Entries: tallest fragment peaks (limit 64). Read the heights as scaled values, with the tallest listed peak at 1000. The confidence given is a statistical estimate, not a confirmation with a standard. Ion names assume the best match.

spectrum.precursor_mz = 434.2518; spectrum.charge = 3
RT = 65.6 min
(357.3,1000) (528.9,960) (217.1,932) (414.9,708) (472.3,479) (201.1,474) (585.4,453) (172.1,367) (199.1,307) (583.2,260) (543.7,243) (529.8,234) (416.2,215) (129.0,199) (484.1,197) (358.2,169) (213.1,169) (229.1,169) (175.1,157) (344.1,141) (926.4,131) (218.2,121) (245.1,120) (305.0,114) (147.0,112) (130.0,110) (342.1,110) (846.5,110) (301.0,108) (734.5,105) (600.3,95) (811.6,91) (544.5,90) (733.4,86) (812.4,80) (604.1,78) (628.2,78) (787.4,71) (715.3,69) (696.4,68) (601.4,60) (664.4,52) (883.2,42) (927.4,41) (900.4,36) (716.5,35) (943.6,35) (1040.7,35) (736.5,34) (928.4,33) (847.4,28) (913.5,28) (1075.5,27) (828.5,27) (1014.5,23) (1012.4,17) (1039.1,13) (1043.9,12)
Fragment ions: 357.3 -> y6++, 528.9 -> y9++, 217.1 -> a2, 414.9 -> y7++, 472.3 -> y8++, 201.1 -> y5+++, 585.4 -> y10++, 175.1 -> y1, 245.1 -> b2, 342.1 -> b6-H2O++, 301.0 -> y5++, 600.3 -> y5, 696.4 -> y6-NH3, 943.6 -> y8, 913.5 -> b8, 828.5 -> y7
Candidates:
- MLLDDIVLRGR [near certain]
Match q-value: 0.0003; From protein: KH-type splicing regulatory protein S homeolog isoform X1 (khsrp.S, A0A8J0U2Y3); Stretches of unproven order: V7-L8, R9-G10

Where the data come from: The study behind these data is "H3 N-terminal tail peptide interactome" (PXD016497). Origin (species): Xenopus laevis. Recorded for this sample: material: egg extract; extract: biotinylated H3.3 N-terminal tail peptide pull-down, streptavidin beads. The sample was digested using trypsin. The spectra come from Orbitrap Fusion, and fragmentation was by HCD. Fragment masses are of low resolution, good to about 0.5 m/z.